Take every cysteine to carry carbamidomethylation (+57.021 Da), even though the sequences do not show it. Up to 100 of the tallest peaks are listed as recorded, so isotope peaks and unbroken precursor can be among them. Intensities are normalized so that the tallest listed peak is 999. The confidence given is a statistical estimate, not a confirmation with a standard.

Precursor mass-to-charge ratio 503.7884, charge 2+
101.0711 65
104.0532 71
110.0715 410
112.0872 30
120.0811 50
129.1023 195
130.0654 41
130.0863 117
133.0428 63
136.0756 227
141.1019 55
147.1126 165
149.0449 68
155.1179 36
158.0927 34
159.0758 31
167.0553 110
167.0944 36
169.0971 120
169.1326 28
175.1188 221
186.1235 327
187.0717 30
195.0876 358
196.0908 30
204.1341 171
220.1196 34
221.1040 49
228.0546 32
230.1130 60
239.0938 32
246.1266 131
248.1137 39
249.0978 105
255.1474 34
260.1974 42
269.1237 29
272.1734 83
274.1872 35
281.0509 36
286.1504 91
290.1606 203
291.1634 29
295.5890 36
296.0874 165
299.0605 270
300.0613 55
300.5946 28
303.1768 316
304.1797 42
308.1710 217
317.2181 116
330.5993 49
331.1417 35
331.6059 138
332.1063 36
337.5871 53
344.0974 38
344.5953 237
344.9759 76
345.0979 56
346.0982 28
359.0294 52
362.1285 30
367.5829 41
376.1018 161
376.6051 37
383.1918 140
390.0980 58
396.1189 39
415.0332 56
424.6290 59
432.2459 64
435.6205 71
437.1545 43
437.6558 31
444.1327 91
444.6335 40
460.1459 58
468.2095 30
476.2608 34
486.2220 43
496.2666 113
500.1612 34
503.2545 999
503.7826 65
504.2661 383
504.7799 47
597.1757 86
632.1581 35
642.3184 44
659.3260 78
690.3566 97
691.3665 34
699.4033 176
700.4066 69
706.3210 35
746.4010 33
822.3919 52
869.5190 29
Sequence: HGIPAVDLGK (confidence 99%)
Mods: none
Formula: C45H75N13O13
Monoisotopic mass: 1005.5607 Da
Error: +1.5 ppm
Matched intensity: 30%
Bond coverage: 7 of 9
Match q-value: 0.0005
Observed mass: 1005.562 Da
Fragment matches: immonium H at 110.0715, y1-H2O at 129.1023, y1-NH3 at 130.0863, y1 at 147.1126, a2 at 167.0944, y2-H2O at 186.1235, b2 at 195.0876, b2 isotope at 196.0908, y2 at 204.1341, b3-H2O at 290.1606, b3-H2O isotope at 291.1634, b3 at 308.1710, y3 at 317.2181, internal PAVD at 383.1918, y4 at 432.2459, b5 at 476.2608, b7 at 690.3566, y7 at 699.4033, y7 isotope at 700.4066

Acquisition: The proteins had been digested by trypsin. Acquisition: HCD on Q Exactive HF.